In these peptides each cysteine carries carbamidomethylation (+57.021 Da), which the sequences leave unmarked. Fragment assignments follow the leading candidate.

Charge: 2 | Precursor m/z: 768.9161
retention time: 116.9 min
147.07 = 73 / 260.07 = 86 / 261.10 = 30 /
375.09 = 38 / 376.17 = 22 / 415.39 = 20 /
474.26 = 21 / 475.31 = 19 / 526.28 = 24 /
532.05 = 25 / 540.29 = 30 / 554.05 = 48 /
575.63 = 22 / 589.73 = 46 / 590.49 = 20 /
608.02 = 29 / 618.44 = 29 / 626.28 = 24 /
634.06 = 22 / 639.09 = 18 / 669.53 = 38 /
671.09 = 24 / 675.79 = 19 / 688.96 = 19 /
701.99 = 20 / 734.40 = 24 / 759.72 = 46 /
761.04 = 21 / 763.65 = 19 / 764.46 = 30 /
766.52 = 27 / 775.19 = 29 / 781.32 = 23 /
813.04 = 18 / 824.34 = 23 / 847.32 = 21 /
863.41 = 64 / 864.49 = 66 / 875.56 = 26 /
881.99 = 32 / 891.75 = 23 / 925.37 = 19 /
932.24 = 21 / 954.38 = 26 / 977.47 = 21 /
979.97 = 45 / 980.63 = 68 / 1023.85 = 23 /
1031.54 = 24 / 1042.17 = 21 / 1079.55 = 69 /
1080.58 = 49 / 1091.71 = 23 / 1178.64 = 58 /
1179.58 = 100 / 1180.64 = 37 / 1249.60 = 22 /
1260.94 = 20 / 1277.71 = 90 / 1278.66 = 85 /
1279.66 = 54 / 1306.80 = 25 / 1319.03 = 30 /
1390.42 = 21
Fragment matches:
y1 +Q: 147.07
y2 +L: 260.07
b8: 764.46
b9 +V: 863.41
b11 +TD: 1079.55
b12 +V: 1178.64
b13 +V: 1277.71
a6: 526.28
prec-H2O^2: 759.72
b11+i: 1080.58
b13+i: 1278.66
ID: GPVGNEPLVTDVVLQ (very high, 98%)
Modified residues: none
Mass error: -1.2 ppm
Share of listed intensity explained: 30%
Species: Homo sapiens
Neutral mass: 1535.818 Da
Peptide ends: one end was not made by the enzyme

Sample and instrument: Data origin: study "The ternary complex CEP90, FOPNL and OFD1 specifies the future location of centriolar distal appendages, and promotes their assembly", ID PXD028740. The sample was sourced from Homo sapiens. Experimental condition: strain: HEK293 Flp-In T-REx; material: centrosome-nucleus complexes; extract: streptavidin pull-down (BioID). Cleavage enzyme: trypsin. Acquired on Orbitrap Fusion with CID. Fragment tolerance: 0.5 m/z.